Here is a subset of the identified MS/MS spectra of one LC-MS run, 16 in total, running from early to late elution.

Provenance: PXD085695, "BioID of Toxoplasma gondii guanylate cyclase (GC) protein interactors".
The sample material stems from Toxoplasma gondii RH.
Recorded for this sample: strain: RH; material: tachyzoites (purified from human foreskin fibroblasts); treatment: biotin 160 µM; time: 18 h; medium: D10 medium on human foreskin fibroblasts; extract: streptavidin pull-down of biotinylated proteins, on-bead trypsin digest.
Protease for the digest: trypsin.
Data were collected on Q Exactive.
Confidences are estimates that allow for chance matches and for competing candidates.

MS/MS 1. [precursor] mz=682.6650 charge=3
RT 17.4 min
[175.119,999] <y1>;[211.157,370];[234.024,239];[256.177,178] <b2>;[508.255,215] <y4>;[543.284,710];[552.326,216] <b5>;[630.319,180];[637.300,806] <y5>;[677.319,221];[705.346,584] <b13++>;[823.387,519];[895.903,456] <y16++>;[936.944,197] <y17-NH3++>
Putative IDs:
* RVPAQSQGRGEQDEGFER: fairly confident
Matched intensity: 62%
Bonds covered: 5 of 17
Order not shown by the fragments: R1-V2, P3-Q5, S6-D13, G15-E17

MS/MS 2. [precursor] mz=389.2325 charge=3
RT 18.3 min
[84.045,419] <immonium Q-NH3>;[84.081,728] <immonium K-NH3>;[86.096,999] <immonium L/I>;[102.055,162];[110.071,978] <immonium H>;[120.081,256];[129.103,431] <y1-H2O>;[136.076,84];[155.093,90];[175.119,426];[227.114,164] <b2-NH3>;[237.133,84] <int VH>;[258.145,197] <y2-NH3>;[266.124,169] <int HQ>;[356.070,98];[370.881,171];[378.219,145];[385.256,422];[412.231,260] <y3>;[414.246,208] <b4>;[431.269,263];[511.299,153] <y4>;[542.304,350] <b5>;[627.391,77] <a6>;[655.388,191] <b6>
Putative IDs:
* SRLGQLVHQK: fairly confident
Matched intensity: 72%
Bonds covered: 4 of 9
Order not shown by the fragments: S1-G4, H8-K10

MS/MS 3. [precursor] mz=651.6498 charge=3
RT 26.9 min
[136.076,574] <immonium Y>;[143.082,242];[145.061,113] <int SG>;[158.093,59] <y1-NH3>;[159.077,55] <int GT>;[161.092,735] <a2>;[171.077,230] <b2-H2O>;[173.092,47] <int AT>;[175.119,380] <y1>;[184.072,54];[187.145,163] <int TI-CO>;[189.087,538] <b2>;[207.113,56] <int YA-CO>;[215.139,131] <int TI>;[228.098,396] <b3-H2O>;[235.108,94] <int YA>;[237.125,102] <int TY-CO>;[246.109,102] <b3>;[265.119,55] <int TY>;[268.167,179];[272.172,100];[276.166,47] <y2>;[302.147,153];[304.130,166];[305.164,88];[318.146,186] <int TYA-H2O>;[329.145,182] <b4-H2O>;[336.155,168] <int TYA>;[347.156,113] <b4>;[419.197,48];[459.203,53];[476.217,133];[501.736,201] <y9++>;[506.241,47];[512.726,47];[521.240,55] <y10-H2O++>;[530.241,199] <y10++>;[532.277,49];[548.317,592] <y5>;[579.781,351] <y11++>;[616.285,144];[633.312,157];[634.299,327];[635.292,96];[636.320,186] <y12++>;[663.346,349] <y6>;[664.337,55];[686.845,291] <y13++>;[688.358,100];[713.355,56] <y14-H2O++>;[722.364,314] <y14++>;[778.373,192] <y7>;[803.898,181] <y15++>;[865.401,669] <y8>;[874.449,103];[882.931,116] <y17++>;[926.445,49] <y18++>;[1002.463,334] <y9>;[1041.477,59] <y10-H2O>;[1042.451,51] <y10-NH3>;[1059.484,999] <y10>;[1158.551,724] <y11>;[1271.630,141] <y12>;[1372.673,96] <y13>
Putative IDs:
* TSGTYATIVGHSDDGSKTR: confident
Matched intensity: 82%
Bonds covered: 16 of 18
Order not shown by the fragments: G15-K17

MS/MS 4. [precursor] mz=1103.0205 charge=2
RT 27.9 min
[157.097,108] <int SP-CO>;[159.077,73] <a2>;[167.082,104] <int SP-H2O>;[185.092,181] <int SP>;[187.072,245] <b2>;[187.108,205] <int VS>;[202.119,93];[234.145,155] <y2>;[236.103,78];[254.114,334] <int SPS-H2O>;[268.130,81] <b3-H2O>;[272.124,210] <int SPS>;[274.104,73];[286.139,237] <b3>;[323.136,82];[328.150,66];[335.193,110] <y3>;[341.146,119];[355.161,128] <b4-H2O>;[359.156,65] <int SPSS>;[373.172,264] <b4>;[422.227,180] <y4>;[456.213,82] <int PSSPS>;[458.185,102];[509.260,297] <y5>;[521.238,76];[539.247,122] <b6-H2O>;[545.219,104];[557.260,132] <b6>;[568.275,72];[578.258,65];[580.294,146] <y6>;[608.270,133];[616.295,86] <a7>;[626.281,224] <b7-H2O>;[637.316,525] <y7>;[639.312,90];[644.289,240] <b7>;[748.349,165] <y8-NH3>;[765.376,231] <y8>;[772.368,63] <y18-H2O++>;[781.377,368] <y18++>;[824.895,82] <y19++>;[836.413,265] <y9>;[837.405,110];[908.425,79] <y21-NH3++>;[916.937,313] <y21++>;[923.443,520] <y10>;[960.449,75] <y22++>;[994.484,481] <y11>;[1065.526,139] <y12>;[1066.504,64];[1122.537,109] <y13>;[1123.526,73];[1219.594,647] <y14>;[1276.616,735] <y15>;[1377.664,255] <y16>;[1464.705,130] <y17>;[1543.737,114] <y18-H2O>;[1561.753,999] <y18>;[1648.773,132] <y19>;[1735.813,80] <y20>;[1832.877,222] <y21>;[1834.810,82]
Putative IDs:
* GEVSPSSPSTGPGAASAQGASSTSK: confident
Matched intensity: 88%
Bonds covered: 22 of 24
Order not shown by the fragments: G1-E2, S24-K25

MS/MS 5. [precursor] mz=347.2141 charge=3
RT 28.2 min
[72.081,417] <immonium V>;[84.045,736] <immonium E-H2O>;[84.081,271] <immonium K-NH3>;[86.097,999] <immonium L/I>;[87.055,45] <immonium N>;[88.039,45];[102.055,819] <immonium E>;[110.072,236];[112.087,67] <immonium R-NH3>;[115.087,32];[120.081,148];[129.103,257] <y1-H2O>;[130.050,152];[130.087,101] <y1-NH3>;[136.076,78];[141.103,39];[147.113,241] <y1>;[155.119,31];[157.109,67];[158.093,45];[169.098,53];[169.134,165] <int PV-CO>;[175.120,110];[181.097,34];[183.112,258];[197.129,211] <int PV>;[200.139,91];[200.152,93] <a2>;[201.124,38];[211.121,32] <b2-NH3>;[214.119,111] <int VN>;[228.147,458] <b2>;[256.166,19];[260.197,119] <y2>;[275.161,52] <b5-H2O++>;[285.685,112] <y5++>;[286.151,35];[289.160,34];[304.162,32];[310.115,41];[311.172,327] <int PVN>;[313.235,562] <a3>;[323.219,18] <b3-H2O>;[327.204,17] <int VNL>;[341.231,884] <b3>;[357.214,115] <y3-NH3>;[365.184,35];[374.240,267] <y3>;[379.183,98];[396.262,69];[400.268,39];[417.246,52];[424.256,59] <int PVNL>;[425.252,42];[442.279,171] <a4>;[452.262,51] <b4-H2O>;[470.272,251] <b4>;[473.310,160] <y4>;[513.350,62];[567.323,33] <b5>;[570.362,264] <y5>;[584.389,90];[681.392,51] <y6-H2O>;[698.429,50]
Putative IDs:
* RALEPVNLK: confident
Matched intensity: 80%
Bonds covered: 7 of 8
Order not shown by the fragments: R1-A2

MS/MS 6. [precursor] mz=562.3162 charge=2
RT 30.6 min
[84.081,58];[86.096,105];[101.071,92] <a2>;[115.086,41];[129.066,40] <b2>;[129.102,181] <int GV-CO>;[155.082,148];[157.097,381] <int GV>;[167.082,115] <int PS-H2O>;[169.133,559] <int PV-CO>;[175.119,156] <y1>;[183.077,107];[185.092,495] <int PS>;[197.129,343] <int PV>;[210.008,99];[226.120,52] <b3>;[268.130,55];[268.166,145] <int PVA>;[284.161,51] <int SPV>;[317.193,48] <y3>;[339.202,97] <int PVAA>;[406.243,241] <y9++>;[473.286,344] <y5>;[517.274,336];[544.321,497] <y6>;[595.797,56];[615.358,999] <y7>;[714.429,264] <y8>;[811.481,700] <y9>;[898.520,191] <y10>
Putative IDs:
* GAPSPVAAGVAAR: confident
Matched intensity: 86%
Bonds covered: 9 of 12
Order not shown by the fragments: G1-A2, G9-V10

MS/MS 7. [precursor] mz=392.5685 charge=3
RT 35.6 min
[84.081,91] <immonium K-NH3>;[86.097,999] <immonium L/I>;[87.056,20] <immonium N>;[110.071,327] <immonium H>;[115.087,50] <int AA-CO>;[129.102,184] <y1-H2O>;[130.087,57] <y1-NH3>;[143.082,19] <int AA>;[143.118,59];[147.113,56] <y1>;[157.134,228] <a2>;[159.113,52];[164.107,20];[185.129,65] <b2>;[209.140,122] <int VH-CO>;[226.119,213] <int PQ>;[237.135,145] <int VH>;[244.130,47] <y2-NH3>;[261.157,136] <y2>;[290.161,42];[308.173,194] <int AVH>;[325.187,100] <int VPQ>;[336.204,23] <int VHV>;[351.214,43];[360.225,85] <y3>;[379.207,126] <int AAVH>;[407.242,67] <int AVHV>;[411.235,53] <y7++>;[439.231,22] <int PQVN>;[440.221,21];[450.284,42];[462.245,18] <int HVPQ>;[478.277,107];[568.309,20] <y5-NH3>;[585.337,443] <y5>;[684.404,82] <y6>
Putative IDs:
* LAAVHVPQVNK: confident
Matched intensity: 91%
Bonds covered: 7 of 10
Order not shown by the fragments: L1-A2, A3-V4, P7-Q8

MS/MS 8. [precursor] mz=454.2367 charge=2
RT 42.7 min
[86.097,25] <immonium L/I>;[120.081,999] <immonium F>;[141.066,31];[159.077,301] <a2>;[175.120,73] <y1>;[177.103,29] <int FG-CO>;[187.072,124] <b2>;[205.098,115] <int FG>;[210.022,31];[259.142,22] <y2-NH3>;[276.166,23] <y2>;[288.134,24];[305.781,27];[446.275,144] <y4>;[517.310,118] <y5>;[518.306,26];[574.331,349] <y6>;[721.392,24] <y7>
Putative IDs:
* DAFGAGLTR: confident
Matched intensity: 94%
Bonds covered: 6 of 8
Order not shown by the fragments: D1-A2, G6-L7

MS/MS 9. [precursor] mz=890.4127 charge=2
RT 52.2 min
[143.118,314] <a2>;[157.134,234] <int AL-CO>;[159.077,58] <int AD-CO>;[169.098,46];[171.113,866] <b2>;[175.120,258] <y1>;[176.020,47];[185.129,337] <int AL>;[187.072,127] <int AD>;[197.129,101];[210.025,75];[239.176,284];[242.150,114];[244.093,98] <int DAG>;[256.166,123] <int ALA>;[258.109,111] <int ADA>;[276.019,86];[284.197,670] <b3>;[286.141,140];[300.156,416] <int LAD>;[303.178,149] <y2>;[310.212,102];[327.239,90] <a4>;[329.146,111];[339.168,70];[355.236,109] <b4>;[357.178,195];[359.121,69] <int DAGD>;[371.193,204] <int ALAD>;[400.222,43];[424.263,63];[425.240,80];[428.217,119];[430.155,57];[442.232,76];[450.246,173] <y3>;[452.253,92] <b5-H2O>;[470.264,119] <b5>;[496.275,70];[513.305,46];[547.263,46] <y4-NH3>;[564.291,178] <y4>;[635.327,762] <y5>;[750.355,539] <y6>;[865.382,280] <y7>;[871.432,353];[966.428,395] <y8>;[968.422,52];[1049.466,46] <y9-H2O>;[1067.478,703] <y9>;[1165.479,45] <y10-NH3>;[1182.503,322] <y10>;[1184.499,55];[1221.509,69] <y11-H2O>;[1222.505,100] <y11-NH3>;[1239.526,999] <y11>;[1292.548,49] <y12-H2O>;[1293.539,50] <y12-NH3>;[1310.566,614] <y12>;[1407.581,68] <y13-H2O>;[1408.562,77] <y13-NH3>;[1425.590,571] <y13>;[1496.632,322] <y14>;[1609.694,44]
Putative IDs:
* VALADAGDTTDDANFQR: confident
Matched intensity: 82%
Bonds covered: 15 of 16
Order not shown by the fragments: V1-A2

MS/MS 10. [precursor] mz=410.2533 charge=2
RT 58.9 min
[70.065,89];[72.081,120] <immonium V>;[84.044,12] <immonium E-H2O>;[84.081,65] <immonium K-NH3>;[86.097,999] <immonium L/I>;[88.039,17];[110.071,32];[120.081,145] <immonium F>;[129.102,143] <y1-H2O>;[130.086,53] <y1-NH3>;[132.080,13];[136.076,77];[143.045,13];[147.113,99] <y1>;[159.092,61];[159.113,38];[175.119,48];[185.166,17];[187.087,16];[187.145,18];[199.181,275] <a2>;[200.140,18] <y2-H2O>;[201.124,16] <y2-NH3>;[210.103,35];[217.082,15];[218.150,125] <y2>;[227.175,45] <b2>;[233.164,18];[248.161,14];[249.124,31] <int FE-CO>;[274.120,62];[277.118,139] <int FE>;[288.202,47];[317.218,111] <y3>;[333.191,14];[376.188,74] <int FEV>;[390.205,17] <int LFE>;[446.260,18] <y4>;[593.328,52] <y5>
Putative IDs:
* LLFEVAK: confident
Matched intensity: 80%
Bonds covered: 5 of 6
Order not shown by the fragments: none

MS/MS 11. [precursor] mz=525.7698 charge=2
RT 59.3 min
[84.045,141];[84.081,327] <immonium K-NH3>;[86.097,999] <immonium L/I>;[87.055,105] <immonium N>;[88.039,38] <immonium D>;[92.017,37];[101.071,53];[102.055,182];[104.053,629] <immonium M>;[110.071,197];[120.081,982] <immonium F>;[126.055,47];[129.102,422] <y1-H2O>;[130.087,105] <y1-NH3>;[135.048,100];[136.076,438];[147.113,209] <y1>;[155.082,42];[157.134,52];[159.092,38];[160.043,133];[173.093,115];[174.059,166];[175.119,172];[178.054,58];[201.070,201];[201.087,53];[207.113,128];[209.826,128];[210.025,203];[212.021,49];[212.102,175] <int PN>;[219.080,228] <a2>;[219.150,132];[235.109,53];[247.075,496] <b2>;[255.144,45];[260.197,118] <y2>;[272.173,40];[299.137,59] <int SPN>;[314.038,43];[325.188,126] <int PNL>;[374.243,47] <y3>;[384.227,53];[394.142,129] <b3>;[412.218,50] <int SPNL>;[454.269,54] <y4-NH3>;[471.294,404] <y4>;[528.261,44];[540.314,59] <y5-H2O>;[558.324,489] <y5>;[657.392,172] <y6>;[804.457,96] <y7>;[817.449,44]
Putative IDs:
* MDFVSPNLK: confident
Matched intensity: 67%
Bonds covered: 7 of 8
Order not shown by the fragments: M1-D2

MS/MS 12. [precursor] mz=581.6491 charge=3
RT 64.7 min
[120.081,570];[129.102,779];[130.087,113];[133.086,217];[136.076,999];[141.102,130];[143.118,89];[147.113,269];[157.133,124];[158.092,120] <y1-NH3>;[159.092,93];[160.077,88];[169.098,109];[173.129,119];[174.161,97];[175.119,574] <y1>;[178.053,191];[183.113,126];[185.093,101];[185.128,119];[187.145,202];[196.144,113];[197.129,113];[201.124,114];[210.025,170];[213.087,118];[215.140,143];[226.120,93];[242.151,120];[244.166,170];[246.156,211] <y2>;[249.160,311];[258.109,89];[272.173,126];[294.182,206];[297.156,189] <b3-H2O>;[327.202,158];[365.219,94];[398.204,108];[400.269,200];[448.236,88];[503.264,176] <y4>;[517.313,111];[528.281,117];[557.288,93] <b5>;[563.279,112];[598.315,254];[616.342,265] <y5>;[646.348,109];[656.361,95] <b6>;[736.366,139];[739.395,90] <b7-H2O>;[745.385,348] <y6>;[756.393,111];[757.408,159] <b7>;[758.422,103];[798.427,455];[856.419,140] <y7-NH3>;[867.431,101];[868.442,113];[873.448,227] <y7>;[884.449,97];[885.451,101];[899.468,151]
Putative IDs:
* ADKEIVTLQELQEAR: confident
Matched intensity: 23%
Bonds covered: 9 of 14
Order not shown by the fragments: A1-I5, Q12-E13

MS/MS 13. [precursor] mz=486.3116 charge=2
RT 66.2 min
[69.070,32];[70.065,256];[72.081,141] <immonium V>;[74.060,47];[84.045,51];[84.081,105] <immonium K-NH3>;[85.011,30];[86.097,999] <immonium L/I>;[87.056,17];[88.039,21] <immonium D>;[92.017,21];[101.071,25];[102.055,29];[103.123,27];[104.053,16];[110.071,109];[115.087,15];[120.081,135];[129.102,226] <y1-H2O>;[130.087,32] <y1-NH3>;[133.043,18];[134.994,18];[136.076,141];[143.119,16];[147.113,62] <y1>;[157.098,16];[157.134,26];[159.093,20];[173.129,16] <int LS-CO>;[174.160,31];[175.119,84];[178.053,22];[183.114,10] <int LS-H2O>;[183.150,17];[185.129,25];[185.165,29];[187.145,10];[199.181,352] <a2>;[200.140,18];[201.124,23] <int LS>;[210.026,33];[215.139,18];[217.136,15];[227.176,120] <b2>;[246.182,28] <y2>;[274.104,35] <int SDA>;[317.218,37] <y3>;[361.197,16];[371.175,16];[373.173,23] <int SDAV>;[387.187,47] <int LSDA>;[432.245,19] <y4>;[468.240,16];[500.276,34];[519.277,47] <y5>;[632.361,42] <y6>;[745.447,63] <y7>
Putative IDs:
* IILLSDAVK: confident
Matched intensity: 63%
Bonds covered: 7 of 8
Order not shown by the fragments: none

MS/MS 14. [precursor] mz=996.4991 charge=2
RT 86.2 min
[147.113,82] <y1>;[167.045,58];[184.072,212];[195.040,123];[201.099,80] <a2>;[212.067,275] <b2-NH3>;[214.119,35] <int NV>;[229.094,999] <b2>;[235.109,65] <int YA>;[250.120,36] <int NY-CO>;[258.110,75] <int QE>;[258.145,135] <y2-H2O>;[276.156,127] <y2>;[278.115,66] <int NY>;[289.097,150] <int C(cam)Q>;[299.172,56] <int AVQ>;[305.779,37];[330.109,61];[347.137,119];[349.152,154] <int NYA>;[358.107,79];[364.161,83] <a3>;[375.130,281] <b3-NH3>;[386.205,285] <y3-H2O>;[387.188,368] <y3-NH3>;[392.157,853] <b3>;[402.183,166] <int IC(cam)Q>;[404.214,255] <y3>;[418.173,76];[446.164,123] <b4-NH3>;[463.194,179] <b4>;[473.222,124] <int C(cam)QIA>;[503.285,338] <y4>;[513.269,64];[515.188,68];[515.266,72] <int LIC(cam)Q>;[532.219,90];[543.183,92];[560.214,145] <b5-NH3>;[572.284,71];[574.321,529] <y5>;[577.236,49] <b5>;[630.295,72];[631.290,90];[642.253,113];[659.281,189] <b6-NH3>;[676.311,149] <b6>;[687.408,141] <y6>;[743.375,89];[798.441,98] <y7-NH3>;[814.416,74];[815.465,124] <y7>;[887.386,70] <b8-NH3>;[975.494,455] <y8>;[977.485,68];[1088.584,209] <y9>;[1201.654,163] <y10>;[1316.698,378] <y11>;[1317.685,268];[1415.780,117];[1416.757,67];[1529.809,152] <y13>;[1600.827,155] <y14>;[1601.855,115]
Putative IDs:
* NNYANVDLIC(cam)QIAVQEK: confident
Matched intensity: 79%
Bonds covered: 15 of 16
Order not shown by the fragments: none

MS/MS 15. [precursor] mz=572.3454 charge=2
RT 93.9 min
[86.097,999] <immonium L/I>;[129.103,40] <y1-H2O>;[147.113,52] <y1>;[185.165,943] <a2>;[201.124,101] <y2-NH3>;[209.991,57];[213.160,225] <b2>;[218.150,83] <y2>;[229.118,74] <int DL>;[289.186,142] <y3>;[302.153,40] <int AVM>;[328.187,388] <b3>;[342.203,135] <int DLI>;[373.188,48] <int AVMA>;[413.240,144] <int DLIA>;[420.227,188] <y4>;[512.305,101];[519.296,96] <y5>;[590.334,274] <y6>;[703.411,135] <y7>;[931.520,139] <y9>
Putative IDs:
* LVDLIAVMAAK: confident
Matched intensity: 96%
Bonds covered: 9 of 10
Order not shown by the fragments: L1-V2

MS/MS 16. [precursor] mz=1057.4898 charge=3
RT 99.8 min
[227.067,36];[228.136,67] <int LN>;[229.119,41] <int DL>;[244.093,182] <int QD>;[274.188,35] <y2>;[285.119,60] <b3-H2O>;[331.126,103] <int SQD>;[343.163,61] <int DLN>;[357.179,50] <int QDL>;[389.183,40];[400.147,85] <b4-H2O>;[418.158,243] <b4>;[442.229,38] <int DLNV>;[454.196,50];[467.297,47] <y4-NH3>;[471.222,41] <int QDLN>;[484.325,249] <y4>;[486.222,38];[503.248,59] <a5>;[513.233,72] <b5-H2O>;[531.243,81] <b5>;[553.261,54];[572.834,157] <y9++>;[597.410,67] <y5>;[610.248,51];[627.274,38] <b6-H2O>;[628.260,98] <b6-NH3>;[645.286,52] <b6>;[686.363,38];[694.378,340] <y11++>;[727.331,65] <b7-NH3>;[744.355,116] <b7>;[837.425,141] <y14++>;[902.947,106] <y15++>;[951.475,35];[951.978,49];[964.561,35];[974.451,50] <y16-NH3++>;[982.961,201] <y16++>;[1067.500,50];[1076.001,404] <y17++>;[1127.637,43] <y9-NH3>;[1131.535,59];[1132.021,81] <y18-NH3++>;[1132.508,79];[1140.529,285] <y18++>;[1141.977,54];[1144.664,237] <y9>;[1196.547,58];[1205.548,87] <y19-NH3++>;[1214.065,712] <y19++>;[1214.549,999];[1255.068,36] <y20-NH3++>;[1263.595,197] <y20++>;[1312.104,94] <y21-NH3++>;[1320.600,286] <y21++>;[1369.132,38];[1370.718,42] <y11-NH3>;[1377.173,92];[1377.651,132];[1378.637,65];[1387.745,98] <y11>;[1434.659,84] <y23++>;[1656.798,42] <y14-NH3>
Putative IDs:
* SSQDLNVFEWC(cam)MGNDQDYNNRIPIVR: confident
Matched intensity: 73%
Bonds covered: 15 of 25
Order not shown by the fragments: S1-Q3, G13-D15, Q16-D17, Y18-R21, P23-I24, V25-R26